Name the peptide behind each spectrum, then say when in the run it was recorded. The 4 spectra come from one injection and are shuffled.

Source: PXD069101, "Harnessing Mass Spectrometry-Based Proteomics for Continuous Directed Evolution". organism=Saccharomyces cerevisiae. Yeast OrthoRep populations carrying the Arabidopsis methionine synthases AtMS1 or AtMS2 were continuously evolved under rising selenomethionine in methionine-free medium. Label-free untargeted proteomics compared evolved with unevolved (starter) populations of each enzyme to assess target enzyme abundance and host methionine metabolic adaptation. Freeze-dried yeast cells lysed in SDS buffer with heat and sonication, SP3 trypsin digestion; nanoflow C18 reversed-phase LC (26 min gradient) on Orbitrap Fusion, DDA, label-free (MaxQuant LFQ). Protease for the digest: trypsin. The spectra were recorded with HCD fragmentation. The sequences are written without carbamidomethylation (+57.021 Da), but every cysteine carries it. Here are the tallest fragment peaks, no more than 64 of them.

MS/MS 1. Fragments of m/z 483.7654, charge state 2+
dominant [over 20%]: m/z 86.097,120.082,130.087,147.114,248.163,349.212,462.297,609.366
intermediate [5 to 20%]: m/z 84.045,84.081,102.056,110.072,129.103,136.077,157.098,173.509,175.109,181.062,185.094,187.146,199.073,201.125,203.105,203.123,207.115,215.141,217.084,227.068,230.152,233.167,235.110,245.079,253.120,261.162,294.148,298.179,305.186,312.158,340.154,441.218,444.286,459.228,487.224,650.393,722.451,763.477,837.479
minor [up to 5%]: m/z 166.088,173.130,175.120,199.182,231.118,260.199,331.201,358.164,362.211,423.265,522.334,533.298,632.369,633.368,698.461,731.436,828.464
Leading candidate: EDLFITTK
How sure: firm, 99%
Fragment matches: 86.097: L/I immonium | 120.082: F immonium | 349.212: y3 | 462.297: y4 | 609.366: y5 | 248.163: y2 | 147.114: y1 | 130.087: y1-NH3 | 129.103: y1-H2O | 245.079: b2 | 233.167: internal LF-CO | 227.068: b2-H2O | 722.451: y6 | 261.162: internal LF | 175.109: internal TT-CO | 102.056: a1 | 84.045: E-H2O immonium | 340.154: b3-H2O | 84.081: K-NH3 immonium | 203.105: internal TT | 217.084: a2 | 230.152: y2-H2O | 305.186: y5++ | 215.141: internal IT | 444.286: y4-H2O | 185.094: internal TT-H2O | 487.224: b4-H2O | 837.479: y7 | 187.146: internal IT-CO | 331.201: y3-H2O | 358.164: b3 | 362.211: internal FIT
Recorded at 16.1 min

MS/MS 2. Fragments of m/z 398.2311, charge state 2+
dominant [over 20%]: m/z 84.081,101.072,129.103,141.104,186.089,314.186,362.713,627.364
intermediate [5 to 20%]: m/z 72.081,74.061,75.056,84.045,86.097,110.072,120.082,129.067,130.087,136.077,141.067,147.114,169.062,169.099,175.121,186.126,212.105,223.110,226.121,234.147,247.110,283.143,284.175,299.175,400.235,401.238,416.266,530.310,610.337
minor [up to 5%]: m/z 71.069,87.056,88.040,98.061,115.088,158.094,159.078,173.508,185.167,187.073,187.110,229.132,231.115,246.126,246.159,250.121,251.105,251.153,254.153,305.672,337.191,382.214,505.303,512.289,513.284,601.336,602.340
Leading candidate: APPNAVAR
How sure: firm, 99%
Fragment matches: 627.364: y6 | 141.104: a2 | 362.713: y7++ | 314.186: y6++ | 72.081: V immonium | 169.099: b2 | 175.121: y1 | 530.310: y5 | 283.143: internal PNA | 416.266: y4 | 610.337: y6-NH3 | 382.214: internal PNAV | 158.094: y1-NH3 | 305.672: y6-NH3++ | 246.159: y2 | 513.284: y5-NH3 | 87.056: N immonium | 229.132: y2-NH3
Recorded at 7.3 min

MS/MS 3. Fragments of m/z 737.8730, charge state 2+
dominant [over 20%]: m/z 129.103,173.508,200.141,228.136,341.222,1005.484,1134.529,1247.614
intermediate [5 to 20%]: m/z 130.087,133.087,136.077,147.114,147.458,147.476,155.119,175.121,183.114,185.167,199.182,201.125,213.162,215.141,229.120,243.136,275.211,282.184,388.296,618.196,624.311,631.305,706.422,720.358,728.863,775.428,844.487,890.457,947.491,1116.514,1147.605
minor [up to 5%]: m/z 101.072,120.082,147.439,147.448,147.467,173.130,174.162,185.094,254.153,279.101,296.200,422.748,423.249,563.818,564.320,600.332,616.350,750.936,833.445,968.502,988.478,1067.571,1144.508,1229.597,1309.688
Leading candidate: NLLEDDEEELKK
How sure: firm, 99%
Fragment matches: 200.141: a2 | 1134.529: y9 | 1247.614: y10 | 228.136: b2 | 1005.484: y8 | 341.222: b3 | 129.103: y1-H2O | 624.311: y10++ | 890.457: y7 | 147.114: y1 | 1116.514: y9-H2O | 215.141: internal LE-CO | 130.087: y1-NH3 | 388.296: y3 | 275.211: y2 | 243.136: internal LE | 728.863: precursor-H2O++ | 775.428: y6 | 1229.597: y10-H2O
Recorded at 15.9 min

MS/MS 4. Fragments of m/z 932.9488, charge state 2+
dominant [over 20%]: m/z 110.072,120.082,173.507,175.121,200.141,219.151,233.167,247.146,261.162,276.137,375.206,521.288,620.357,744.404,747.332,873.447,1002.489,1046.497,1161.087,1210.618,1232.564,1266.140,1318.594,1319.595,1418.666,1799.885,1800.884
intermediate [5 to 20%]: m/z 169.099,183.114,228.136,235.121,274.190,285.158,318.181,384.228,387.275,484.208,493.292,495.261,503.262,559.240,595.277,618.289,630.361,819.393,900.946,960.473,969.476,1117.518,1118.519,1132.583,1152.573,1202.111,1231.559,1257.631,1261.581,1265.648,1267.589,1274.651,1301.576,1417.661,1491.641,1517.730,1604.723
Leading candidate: IFIDDSQIWEDGQGNK
How sure: firm, 99%
Fragment matches: 120.082: F immonium | 233.167: a2 | 261.162: b2 | 1046.497: y9 | 747.332: y7 | 1491.641: y13 | 503.262: y5 | 618.289: y6 | 318.181: y3 | 1261.581: y11 | 819.393: b7 | 1604.723: b14
Recorded at 22.5 min